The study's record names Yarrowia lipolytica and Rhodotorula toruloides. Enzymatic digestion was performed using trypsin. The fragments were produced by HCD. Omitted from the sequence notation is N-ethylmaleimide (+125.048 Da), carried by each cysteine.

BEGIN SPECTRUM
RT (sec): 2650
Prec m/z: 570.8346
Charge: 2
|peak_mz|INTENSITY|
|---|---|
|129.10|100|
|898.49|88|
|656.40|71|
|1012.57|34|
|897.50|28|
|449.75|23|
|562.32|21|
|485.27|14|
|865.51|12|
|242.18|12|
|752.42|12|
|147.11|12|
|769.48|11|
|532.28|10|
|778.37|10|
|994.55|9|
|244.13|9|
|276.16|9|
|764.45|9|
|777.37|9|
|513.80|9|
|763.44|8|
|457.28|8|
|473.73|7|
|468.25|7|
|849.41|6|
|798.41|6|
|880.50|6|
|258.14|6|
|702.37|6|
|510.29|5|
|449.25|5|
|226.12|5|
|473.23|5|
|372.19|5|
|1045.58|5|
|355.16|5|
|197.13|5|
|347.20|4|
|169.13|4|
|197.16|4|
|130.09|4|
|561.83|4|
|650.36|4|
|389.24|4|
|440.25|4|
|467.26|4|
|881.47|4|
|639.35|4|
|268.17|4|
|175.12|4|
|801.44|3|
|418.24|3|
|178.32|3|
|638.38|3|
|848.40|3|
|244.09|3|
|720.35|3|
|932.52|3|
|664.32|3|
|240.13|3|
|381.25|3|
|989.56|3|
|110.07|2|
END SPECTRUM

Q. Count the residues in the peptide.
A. It has 10 residues.

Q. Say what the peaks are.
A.
ion	m/z
y1-H2O	129.10
y6	656.40
y9	1012.57
prec-NH3 2+	562.32
b4	485.27
b8	865.51
b7	752.42
y1	147.11
y7	769.48
b9	994.55
b2	244.13
y2	276.16
a4	457.28
b4-NH3	468.25
y2-H2O	258.14
int PGLLE	510.29
b2-H2O	226.12
b3	372.19
b3-NH3	355.16
y1-NH3	130.09
prec-H2O 2+	561.83
y3	389.24
b4-H2O	467.26
b6	639.35
int IPG	268.17
y6-H2O	638.38
int IPGL	381.25

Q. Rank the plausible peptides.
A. KDQIPGLLEK (99%)
Likely interfering peptide: IGIIHTGAPAGGMNAATR/3 at m/z 569.97, with y1 175.12, y3 347.20, y4 418.24, y5 532.28, y7 720.35, b8 763.44, y8 777.37, y9 848.40, b12 1045.58